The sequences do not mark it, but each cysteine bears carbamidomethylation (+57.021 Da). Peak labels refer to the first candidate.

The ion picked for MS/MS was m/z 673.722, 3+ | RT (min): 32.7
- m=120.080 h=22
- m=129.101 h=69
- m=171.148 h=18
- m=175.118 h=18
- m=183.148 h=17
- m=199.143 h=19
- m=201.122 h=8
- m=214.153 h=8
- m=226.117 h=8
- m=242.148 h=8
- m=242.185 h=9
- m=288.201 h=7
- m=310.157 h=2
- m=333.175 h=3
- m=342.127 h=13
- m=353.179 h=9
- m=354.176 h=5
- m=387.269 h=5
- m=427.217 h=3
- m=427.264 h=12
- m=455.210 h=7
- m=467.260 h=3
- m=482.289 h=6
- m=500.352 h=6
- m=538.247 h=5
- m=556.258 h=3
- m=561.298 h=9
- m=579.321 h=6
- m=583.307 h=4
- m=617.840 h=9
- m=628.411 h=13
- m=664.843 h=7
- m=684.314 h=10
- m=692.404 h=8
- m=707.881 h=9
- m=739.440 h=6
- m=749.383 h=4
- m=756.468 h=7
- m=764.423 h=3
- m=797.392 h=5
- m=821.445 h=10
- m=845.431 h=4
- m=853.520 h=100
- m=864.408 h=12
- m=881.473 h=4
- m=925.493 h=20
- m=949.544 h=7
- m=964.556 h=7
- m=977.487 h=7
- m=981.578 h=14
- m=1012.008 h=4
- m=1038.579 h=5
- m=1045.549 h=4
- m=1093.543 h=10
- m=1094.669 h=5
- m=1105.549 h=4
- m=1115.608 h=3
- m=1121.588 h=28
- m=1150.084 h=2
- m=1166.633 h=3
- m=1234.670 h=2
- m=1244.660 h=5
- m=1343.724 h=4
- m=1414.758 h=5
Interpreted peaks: [(175.12, "y_1"), (242.19, "b_2"), (288.20, "y_2"), (342.13, "int PED"), (354.18, "int QPQ"), (387.27, "y_3"), (427.26, "y_7++"), (455.21, "int PEDI"), (467.26, "int QIQP"), (500.35, "y_4"), (556.26, "int PEDIT"), (583.31, "b_5"), (628.41, "y_5"), (684.31, "int PEDITQ"), (739.44, "y_6-NH3"), (756.47, "y_6"), (853.52, "y_7"), (925.49, "b_8"), (964.56, "y_8-NH3"), (981.58, "y_8"), (1038.58, "b_9"), (1094.67, "y_9"), (1166.63, "b_10")]
Top candidate: LKPEDITQIQPQQLVLR - 99%
Molecular formula: C90H155N25O27; Share of listed intensity explained: 43%; Cleavages seen: 11 of 16; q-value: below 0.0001; From protein: Integrin beta-1 (ITGB1, P05556); Location: 106-122; Observed mass: 2018.144 Da

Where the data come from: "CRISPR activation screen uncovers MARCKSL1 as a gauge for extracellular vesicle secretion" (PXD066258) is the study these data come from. Species of origin: Homo sapiens. The protease used was trypsin. Ions fragmented via HCD.